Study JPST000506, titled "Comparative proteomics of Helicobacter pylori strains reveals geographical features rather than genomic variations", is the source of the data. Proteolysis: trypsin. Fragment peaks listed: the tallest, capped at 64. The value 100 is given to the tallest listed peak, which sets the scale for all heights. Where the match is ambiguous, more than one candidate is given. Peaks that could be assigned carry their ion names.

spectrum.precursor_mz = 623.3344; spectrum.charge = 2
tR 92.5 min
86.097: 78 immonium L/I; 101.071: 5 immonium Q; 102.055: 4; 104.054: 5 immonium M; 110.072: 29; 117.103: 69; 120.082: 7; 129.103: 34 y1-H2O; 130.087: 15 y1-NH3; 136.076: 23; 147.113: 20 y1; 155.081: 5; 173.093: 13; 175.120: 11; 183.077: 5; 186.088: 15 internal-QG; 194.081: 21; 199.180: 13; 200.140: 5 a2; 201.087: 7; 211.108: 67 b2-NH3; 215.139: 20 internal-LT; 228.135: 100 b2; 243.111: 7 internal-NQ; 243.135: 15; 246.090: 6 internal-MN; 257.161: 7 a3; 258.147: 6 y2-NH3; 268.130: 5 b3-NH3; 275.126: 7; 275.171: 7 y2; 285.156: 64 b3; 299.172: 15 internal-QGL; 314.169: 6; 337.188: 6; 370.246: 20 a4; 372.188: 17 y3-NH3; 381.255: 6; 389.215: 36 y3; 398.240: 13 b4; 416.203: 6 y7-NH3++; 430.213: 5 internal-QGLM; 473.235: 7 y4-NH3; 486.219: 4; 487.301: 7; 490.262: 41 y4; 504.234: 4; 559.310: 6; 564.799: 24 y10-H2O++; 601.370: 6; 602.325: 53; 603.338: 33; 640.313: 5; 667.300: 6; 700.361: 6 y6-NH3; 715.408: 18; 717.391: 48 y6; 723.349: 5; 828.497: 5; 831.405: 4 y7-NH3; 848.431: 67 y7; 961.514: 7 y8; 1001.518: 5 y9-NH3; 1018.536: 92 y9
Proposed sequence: VQGLMNLTNQK
Certainty: 0.99
Formula: C52H92N16O17S; Precursor mass error: -0.4 ppm; Backbone bonds with an ion: 8 of 10; Measured neutral mass: 1244.654 Da; Order taken from the database: V1-Q2, N6-L7